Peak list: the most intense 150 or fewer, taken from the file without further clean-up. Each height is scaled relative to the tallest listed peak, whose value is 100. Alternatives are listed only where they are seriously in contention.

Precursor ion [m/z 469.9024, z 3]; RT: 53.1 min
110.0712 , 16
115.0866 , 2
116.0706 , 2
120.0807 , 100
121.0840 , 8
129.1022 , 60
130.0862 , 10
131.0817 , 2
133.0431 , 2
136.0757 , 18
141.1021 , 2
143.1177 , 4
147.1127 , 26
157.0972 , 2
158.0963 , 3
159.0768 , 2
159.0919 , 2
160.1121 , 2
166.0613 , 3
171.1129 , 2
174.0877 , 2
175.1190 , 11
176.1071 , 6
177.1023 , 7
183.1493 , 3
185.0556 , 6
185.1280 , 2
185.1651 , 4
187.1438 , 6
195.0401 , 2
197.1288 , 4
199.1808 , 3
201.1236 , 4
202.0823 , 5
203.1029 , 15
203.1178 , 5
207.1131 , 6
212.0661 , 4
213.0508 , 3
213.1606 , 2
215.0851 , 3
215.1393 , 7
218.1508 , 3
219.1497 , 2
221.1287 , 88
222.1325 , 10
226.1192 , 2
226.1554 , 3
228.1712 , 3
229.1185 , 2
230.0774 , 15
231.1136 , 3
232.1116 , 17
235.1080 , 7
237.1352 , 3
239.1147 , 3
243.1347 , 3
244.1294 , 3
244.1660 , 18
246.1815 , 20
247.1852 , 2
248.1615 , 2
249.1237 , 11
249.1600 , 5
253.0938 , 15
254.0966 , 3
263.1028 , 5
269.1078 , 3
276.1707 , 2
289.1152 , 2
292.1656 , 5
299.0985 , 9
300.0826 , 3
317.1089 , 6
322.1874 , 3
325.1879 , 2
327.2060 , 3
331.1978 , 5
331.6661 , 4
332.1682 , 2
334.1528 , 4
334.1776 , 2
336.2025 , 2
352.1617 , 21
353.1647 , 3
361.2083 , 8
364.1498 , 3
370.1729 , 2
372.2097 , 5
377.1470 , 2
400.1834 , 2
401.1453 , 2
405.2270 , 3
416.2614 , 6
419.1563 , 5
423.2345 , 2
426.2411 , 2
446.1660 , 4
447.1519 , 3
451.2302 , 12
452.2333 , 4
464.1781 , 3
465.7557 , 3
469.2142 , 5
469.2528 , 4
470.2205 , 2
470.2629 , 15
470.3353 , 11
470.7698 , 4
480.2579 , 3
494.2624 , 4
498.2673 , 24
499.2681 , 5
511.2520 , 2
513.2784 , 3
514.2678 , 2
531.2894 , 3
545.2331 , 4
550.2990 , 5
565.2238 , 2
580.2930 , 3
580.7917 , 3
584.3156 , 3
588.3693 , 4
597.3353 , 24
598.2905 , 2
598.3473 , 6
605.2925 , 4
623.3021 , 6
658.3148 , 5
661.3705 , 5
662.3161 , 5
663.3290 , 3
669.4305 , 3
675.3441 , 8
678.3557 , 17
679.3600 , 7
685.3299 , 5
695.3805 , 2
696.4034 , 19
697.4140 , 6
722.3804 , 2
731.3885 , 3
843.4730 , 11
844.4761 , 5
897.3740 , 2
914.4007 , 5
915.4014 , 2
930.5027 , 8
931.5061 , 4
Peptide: TFDNSFVVHDVK
Confidence: high
Molecular formula: C64H94N16O20; Calculated mass: 1406.6830 Da; Matched intensity: 57%; Bond coverage: 10 of 11; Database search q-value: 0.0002; Cleavage: one end was not made by the enzyme; Order not fixed by the main ion series: T1-F2
Peaks accounted for: [(147.1127, "y1 +K"), (246.1815, "y2 +V"), (361.2083, "y3 +D"), (498.2673, "y4 +H"), (597.3353, "y5 +V"), (696.4034, "y6 +V"), (843.4730, "y7 +F"), (930.5027, "y8 +S"), (465.7557, "y8²⁺"), (580.2930, "y10²⁺ +DN"), (249.1237, "b2 +TF"), (364.1498, "b3 +D"), (565.2238, "b5 +NS"), (129.1022, "y1-H2O"), (130.0862, "y1-NH3"), (228.1712, "y2-H2O"), (480.2579, "y4-H2O"), (514.2678, "y9-NH3²⁺"), (231.1136, "b2-H2O"), (221.1287, "a2"), (174.0877, "NS-CO internal"), (202.0823, "NS internal"), (207.1131, "SF-CO internal"), (230.0774, "DN internal"), (235.1080, "SF internal"), (237.1352, "VH internal"), (253.0938, "HD internal"), (263.1028, "FD internal"), (299.0985, "DNS-H2O internal"), (317.1089, "DNS internal"), (334.1776, "SFV internal"), (336.2025, "VVH internal"), (352.1617, "VHD internal"), (377.1470, "FDN internal"), (451.2302, "VVHD internal"), (464.1781, "FDNS internal"), (110.0712, "imm(H)"), (120.0807, "imm(F)"), (121.0840, "imm(F) 13C"), (222.1325, "a2 13C"), (247.1852, "y2 13C"), (254.0966, "HD internal 13C"), (353.1647, "VHD internal 13C"), (452.2333, "VVHD internal 13C"), (499.2681, "y4 13C"), (580.7917, "y10²⁺ 13C"), (844.4761, "y7 13C"), (931.5061, "y8 13C")]

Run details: Protease for the digest: trypsin. MS/MS on Orbitrap Exploris 480, fragmentation by HCD.